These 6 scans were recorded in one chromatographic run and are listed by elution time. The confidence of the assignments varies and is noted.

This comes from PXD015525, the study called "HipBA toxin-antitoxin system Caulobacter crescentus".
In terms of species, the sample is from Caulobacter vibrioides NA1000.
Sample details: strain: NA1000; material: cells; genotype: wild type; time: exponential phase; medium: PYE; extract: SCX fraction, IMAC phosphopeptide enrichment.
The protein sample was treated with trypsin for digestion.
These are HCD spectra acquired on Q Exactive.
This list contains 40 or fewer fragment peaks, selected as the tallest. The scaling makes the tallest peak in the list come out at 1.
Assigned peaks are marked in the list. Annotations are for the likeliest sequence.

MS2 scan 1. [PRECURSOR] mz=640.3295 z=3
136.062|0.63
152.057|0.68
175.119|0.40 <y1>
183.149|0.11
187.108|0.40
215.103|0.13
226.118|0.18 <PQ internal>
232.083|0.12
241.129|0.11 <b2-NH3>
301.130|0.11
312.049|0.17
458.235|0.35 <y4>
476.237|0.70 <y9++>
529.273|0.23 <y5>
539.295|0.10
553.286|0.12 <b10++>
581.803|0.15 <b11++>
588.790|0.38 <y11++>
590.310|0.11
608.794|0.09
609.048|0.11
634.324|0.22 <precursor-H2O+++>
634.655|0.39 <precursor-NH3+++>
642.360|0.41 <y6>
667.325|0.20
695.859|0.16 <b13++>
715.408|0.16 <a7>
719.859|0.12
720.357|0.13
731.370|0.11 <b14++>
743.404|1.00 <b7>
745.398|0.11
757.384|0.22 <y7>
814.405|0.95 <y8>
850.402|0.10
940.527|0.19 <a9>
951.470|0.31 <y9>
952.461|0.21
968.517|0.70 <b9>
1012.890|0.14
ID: TRVISGEPQHGDLAPADR 90%

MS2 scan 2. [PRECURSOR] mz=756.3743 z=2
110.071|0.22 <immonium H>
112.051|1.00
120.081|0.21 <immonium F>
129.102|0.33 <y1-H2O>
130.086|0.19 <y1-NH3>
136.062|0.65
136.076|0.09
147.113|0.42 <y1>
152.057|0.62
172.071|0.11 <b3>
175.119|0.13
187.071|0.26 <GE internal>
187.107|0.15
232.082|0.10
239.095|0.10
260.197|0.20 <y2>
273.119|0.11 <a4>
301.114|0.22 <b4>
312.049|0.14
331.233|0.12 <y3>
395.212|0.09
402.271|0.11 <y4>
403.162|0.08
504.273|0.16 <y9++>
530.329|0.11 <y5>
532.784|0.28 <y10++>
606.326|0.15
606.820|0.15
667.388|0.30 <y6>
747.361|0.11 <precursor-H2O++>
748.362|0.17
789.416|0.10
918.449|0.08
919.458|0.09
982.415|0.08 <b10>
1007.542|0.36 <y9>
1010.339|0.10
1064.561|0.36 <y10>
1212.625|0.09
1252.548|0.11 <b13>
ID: GGGEFGPGWHQAALK 99%

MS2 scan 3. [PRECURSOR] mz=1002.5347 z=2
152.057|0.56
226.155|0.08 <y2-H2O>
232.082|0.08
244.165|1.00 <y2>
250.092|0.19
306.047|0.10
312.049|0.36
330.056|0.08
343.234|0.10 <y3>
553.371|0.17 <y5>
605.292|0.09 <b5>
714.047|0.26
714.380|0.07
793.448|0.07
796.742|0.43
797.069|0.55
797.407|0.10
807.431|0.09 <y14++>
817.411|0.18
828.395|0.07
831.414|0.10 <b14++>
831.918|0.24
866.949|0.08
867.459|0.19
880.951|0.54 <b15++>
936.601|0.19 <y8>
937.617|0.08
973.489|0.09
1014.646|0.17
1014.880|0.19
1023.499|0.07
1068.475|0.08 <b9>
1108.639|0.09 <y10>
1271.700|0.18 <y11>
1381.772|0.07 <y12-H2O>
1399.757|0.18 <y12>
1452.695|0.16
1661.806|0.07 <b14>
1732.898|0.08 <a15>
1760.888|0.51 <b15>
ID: FKDDVQYGDNRLPIVPK 99%

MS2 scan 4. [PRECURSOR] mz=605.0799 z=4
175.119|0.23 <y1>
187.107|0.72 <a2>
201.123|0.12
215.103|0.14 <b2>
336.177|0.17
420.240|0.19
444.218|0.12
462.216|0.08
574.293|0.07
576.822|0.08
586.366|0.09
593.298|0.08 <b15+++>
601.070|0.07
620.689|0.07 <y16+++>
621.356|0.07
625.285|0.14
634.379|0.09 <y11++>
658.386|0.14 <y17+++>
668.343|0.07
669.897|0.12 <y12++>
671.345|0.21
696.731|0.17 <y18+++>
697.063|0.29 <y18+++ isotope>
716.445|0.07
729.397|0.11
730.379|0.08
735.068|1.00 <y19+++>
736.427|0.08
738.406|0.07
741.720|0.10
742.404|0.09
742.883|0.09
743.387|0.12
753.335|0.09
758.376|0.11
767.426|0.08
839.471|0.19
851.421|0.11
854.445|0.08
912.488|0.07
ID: DVDDLERVHAQELTRIPGVVR 90%

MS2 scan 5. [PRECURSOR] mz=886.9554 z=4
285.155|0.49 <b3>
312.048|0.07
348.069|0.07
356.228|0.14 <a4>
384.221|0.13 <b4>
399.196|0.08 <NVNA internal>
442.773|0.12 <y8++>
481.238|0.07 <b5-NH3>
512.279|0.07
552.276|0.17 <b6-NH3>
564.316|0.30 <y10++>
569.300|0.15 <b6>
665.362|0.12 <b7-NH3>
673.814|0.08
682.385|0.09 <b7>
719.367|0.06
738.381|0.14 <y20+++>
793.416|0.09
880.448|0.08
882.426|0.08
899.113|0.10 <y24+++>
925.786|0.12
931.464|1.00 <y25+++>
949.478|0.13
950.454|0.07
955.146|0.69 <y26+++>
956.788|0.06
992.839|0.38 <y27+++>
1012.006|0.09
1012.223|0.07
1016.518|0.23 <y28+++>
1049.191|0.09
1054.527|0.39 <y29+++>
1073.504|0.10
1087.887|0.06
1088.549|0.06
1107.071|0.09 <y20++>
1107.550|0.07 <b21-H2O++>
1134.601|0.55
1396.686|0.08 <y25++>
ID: GINVNAIAPGYFDTNNTEALRADQDRNAAILAR 90%

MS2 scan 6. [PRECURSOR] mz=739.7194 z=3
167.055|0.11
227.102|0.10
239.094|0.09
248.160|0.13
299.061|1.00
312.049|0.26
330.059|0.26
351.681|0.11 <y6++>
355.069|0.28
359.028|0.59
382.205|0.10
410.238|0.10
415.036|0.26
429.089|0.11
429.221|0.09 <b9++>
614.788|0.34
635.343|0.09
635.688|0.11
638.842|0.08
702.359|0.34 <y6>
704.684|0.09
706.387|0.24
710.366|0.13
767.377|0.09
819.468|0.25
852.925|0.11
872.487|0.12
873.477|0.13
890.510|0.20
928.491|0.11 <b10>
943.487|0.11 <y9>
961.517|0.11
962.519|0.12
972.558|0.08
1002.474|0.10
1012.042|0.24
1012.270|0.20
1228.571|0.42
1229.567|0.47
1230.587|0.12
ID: RSLSEAAAAAFQAAGLPPEFGR 60%